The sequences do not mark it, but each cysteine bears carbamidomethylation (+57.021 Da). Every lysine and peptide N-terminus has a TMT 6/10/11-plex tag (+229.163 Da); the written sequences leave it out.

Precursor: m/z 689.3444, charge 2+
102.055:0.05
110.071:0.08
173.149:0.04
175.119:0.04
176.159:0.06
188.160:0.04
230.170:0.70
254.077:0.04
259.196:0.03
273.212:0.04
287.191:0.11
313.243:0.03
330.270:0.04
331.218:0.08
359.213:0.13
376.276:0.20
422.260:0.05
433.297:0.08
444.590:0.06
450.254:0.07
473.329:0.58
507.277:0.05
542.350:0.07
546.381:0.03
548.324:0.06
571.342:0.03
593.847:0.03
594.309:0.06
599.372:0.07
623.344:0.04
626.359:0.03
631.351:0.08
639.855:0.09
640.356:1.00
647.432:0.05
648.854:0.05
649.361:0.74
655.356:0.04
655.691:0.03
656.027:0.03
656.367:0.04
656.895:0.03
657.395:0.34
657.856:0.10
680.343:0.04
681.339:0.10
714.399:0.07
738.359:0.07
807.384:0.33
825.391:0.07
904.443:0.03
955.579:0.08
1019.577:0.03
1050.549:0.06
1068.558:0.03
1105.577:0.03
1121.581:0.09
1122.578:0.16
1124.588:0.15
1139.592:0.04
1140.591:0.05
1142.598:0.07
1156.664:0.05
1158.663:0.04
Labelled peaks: y_1 (376.276), y_2 (473.329), b_1 (287.191), b_2 (450.254), b_3 (507.277), b_4 (594.309), b_5 (681.339), b_6 (738.359), y_3-H3PO4 (542.350), y_4-H3PO4 (599.372), b_7-H3PO4 (807.384), b_8-H3PO4 (904.443), a_1 (259.196), a_2 (422.260), parent-H3PO4^2+ (640.356), parent-H2O^2+ (680.343), tag ion (230.170)
Top hit: GYGSSGS[Phospho]PK (confidence 0.99)
Elemental formula: C51[13C]8H95N12[15N]2O21P
Theoretical neutral mass: 1376.6743 Da
Precursor mass error: -0.0 ppm
Intensity explained: 49%
Bond coverage: 8 of 8
Observed mass: 1376.674 Da
Order not fixed by the main ion series: none

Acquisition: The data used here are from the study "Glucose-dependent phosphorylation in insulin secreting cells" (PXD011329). The sample is from Rattus norvegicus. The study asks how glucose stimulation changes protein phosphorylation and kinase activity over time in insulin-secreting rat beta-cells. INS-1E cells were exposed to high glucose (16.7 mM) or kept at low glucose (2.5 mM) for 5, 30 and 60 min. Samples were TMT10plex-multiplexed, so each run holds several conditions, and both phospho-enriched and non-enriched fractions were analysed. Recorded for this sample: strain: INS-1E; material: cell lysate; medium: Krebs-Ringer bicarbonate HEPES buffer; extract: TiO2 phosphopeptide-enriched; multiplexed conditions: high glucose 16.7 mM and low glucose 2.5 mM at 5, 30 and 60 min. Peptides were produced with trypsin as the protease. Acquired on LTQ Orbitrap Elite.